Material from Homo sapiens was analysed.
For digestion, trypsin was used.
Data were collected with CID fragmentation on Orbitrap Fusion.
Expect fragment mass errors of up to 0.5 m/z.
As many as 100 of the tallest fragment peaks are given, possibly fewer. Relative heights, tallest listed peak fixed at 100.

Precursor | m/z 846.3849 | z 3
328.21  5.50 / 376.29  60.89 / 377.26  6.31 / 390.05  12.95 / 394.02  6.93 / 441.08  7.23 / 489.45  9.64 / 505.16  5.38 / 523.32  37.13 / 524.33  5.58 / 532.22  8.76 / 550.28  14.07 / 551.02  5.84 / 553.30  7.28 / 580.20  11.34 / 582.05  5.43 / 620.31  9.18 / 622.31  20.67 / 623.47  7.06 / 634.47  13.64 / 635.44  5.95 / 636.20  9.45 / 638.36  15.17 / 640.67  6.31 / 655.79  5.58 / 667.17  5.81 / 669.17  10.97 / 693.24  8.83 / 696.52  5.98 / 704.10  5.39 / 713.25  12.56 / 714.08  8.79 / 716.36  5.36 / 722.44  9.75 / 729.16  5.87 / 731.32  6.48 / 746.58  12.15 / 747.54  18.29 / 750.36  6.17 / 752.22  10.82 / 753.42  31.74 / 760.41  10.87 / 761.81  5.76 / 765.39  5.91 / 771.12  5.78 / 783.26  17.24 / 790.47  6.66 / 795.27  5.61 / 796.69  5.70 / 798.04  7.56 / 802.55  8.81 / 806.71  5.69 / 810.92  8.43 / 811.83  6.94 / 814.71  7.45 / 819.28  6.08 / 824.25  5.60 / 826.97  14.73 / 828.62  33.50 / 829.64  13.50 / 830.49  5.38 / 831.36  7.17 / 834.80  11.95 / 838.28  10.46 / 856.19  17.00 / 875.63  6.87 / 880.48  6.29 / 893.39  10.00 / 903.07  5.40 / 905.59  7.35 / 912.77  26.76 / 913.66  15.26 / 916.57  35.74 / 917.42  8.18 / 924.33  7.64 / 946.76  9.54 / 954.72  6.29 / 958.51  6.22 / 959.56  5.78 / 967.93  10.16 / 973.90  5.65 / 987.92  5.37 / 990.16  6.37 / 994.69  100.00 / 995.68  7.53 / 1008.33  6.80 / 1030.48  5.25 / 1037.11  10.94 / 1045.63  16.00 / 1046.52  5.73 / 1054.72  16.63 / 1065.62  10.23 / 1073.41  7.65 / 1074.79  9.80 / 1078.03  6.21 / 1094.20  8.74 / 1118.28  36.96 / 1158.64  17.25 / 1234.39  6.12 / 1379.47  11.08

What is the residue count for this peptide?
It contains 19 residues.

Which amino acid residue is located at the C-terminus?
It is lysine (K).

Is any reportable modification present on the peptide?
Yes. Modification list: acetylation on the N-terminus, carbamidomethylation on C4 and a TMT 6/10/11-plex tag on K19.

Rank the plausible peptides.
- (+42.01)-MESC(+57.02)YNPGLDGIIEYDDFK(+229.16) | high, 99%

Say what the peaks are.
[(376.29, "y1"), (390.05, "b3"), (523.32, "y2"), (524.33, "y2 13C"), (532.22, "b4-H2O"), (550.28, "b4"), (620.31, "y3-H2O"), (638.36, "y3"), (713.25, "b5"), (722.44, "y10²⁺"), (753.42, "y4"), (802.55, "b14-H2O²⁺"), (856.19, "y13²⁺"), (916.57, "y5"), (917.42, "y5 13C"), (924.33, "b7"), (994.69, "y15²⁺"), (1045.63, "y6"), (1046.52, "y6 13C"), (1065.62, "y16-H2O²⁺"), (1074.79, "y16²⁺"), (1118.28, "y17²⁺"), (1158.64, "y7"), (1379.47, "b12")]

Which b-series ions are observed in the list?
b3, b4, b5, b7 and b12.

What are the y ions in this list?
y1, y2, y3, y4, y5, y6, y7, y10, y13, y15, y16 and y17.

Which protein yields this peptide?
Nuclear factor NF-kappa-B p100 subunit (NFKB2, Q00653), residues 1 to 19.